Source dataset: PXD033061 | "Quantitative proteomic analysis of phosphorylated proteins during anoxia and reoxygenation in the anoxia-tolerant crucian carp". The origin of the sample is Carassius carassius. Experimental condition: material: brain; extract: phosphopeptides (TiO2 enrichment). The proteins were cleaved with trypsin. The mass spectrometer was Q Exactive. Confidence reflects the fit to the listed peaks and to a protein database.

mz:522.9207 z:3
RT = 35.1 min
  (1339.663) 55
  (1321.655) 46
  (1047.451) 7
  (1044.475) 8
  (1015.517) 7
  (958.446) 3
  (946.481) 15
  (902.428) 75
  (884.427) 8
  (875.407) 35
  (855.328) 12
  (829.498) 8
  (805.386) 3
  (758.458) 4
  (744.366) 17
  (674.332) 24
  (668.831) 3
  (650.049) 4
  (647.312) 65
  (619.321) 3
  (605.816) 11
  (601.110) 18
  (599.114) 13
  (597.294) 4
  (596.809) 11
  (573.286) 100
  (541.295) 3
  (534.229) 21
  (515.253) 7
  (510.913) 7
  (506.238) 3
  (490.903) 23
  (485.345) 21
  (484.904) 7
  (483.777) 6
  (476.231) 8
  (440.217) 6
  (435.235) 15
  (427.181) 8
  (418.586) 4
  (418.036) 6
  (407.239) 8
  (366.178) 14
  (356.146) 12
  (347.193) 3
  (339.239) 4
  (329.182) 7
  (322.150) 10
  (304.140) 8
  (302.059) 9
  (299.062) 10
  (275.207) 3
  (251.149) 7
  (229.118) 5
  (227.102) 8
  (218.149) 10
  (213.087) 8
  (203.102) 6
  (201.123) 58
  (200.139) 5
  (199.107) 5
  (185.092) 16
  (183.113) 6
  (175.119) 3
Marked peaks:
185.092	int PS
199.107	int TP
200.139	y2-H2O
201.123	y2-NH3
203.102	a2
213.087	b2-H2O
218.149	y2
227.102	int PE
251.149	int HL
304.140	int PSH-H2O
322.150	int PSH
329.182	y3-H2O
347.193	y3
356.146	int PEE
427.181	int PEEA
435.235	int PSHL
476.231	y4
534.229	b5-H2O
573.286	y5
647.312	b6-H2O
668.831	y12²⁺
674.332	y6
744.366	b7-H2O
805.386	y7
875.407	b8-H2O
884.427	y8-H2O
902.428	y8
1015.517	y9
ID: ETPSHLPMTPEEAK - almost certain
Modifications: none | Molecular formula: C67H107N17O24S | Monoisotopic mass: 1565.7396 Da | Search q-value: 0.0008 | Order not fixed by the main ion series: E1-T2, P3-H5, A13-K14